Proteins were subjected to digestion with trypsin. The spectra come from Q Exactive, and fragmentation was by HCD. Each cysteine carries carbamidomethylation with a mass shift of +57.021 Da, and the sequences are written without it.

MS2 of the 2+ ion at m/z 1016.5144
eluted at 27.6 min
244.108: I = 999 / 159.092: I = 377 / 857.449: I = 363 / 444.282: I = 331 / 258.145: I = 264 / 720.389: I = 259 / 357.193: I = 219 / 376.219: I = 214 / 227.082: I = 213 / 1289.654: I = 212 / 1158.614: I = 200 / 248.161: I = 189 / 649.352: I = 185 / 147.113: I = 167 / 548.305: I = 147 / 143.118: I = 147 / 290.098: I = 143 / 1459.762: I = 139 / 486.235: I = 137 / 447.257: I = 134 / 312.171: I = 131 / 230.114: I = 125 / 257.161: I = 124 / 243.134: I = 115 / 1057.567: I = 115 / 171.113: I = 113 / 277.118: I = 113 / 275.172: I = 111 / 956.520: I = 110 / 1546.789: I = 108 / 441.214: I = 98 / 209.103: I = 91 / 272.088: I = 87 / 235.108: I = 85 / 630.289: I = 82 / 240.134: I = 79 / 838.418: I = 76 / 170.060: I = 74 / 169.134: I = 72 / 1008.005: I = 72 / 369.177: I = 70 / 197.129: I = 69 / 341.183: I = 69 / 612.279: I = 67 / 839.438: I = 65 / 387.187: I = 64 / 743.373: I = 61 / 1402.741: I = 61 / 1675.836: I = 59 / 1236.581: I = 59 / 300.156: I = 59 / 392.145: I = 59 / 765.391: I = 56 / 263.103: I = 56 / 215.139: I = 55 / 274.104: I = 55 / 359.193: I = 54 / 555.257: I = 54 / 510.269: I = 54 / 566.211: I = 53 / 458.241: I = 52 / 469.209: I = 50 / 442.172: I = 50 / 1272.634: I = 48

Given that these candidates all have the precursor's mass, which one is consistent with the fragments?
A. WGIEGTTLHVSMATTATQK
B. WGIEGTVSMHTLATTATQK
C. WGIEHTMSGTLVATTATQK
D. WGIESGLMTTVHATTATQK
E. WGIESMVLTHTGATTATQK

The answer is D, WGIESGLMTTVHATTATQK. Matches (b and y ions) = 13 for A, 15 for B, 13 for C, 22 for D and 14 for E.

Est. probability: 99%
What each peak is:
147.113 → y1 +K
275.172 → y2 +Q
376.219 → y3 +T
447.257 → y4 +A
548.305 → y5 +T
649.352 → y6 +T
720.389 → y7 +A
857.449 → y8 +H
956.520 → y9 +V
1057.567 → y10 +T
1158.614 → y11 +T
1289.654 → y12 +M
1402.741 → y13 +L
1459.762 → y14 +G
1546.789 → y15 +S
1675.836 → y16 +E
838.418 → y16^2+
244.108 → b2 +WG
357.193 → b3 +I
486.235 → b4 +E
630.289 → b6 +SG
743.373 → b7 +L
257.161 → y2-H2O
258.145 → y2-NH3
359.193 → y3-NH3
839.438 → y8-H2O
1272.634 → y12-NH3
765.391 → y15-NH3^2+
555.257 → b5-H2O
612.279 → b6-H2O
458.241 → a4
1008.005 → precursor-NH3^2+
143.118 → GI-CO internal
171.113 → GI internal
209.103 → HA internal
215.139 → IE-CO internal
230.114 → TQ internal
243.134 → IE internal
274.104 → ESG internal
300.156 → GIE internal
387.187 → GIES internal
159.092 → imm(W)